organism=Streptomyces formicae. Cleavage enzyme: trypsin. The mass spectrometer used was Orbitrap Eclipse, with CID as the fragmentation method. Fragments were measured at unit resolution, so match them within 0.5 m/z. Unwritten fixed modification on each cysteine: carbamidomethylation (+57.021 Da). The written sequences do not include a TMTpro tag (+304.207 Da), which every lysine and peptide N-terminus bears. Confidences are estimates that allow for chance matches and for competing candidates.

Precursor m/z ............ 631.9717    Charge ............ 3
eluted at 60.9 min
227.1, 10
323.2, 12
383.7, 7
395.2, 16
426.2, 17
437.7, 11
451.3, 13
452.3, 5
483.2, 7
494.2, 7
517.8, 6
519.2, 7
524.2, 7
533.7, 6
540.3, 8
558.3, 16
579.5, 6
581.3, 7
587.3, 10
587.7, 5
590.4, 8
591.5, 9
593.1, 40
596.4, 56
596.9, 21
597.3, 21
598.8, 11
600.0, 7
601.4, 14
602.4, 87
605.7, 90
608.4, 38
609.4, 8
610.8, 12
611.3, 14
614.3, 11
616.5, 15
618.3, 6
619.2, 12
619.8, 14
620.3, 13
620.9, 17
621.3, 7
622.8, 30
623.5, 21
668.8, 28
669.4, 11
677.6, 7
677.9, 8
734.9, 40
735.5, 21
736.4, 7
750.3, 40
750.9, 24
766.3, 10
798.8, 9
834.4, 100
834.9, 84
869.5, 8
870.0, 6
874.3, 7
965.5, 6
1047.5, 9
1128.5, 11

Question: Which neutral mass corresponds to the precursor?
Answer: That works out to 1892.893 Da: (m/z − 1.00728) × 3.

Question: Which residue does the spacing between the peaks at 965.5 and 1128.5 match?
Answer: The difference is 163.0, which corresponds to tyrosine (Y), residue mass 163.1.

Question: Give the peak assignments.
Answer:
227.1: y2
395.2: y4
558.3: y5
766.3: y7
383.7: y7(2+)
602.4: y10(2+)
590.4: b2
965.5: b5
1128.5: b6
668.8: b8(2+)
750.3: b9(2+)
798.8: b10(2+)
834.4: b11(2+)
540.3: y5-18

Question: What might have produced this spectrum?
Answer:
  VWTNCYHAYPAHA, probability 0.99

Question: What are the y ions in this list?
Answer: y2, y4, y5, y7 and y10.